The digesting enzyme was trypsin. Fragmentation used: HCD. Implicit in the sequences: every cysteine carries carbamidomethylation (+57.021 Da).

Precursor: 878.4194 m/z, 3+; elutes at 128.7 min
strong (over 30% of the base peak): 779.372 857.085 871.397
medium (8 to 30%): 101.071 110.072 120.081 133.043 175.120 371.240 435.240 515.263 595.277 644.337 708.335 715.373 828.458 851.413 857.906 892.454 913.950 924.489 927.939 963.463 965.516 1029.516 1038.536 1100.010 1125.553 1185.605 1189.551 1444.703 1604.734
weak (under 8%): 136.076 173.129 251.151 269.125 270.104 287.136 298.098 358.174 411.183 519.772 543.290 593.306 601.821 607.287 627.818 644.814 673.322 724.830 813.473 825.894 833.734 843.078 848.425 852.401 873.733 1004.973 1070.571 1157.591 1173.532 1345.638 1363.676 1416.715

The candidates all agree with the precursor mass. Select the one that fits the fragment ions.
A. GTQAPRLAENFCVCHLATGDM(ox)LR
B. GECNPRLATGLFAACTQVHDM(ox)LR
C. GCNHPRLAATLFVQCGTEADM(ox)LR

Final answer: A, GTQAPRLAENFCVCHLATGDM(ox)LR. b and y ions that find a matching peak: 28 for A, 5 for B and 4 for C.

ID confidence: 99%
Annotation:
175.120: y1
435.240: y3
607.287: y5
708.335: y6
779.372: y7
892.454: y8
1029.516: y9
515.263: y9^2+
1189.551: y10
595.277: y10^2+
644.814: y11^2+
724.830: y12^2+
287.136: b3
358.174: b4
924.489: b9
1038.536: b10
519.772: b10^2+
1185.605: b11
593.306: b11^2+
1345.638: b12
673.322: b12^2+
1444.703: b13
1604.734: b14
871.397: b15^2+
927.939: b16^2+
963.463: b17^2+
1100.010: b20^2+
1173.532: b21^2+
371.240: y3-CH4SO
543.290: y5-CH4SO
644.337: y6-CH4SO
715.373: y7-CH4SO
828.458: y8-CH4SO
965.516: y9-CH4SO
1125.553: y10-CH4SO
269.125: b3-H2O
1004.973: b18-H2O^2+
1416.715: a13
857.085: parent-CH4SO^3+
251.151: int HL
270.104: int CH-CO
298.098: int CH
411.183: int CHL
101.071: imm. Q
110.072: imm. H
120.081: imm. F
133.043: imm. C(cam)